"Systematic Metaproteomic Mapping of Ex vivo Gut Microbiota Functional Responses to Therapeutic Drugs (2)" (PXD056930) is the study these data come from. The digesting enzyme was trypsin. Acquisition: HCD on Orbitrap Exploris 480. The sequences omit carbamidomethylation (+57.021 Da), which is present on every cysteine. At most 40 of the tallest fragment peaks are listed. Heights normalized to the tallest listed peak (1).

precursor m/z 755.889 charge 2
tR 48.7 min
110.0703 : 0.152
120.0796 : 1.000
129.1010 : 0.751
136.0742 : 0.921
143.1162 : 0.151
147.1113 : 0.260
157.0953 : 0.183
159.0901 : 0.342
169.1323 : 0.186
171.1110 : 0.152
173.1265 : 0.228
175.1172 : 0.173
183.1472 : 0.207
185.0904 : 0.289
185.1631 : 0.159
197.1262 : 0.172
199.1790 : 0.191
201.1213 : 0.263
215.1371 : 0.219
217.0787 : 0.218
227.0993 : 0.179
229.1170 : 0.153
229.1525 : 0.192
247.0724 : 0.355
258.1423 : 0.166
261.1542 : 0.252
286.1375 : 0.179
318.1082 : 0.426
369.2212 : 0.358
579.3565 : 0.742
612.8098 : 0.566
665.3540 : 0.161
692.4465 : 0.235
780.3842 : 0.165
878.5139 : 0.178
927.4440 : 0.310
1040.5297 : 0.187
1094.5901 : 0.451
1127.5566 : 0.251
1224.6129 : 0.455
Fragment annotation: y1 175.1172, y3 369.2212, y5 579.3565, y7 878.5139, y9 1094.5901, b2 247.0724, b3 318.1082, internal-DAV 286.1375, W immonium 159.0901
Putative peptide: MDAVDTWIPLPPR [99%]
Mods: none
Molecular formula: C69H107N17O19S
Theoretical neutral mass: 1509.7650 Da
Matched intensity: 26%
Bond coverage: 7 of 12
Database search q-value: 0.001
Specificity: one end was not made by the enzyme
Order not shown by the fragments: M1-D2, D5-T6, W7-I8, P9-L10